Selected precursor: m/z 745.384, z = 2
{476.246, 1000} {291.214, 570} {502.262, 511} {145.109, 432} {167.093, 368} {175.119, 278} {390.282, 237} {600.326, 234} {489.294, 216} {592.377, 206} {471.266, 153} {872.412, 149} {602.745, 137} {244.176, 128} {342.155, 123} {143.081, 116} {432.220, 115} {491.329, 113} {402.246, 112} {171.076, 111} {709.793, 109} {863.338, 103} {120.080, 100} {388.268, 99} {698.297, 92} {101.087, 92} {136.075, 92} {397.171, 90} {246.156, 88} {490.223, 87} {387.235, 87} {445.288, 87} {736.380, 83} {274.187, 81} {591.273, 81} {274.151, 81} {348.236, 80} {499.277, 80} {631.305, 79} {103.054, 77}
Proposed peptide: [iTRAQ4plex]-ELDESLQVAE[Carbamidomethyl]R (leaning)
Fragment ions:
502.262	b3
145.109	cleaved tag
175.119	y1
432.220	y3
246.156	a1
387.235	b2
736.380	parent-H2O²⁺
274.151	b1
631.305	b4

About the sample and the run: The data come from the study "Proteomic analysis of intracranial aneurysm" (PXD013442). Sample species: Homo sapiens. Protease: trypsin. Mass spectrometer: LTQ Orbitrap. Fragmentation method: HCD.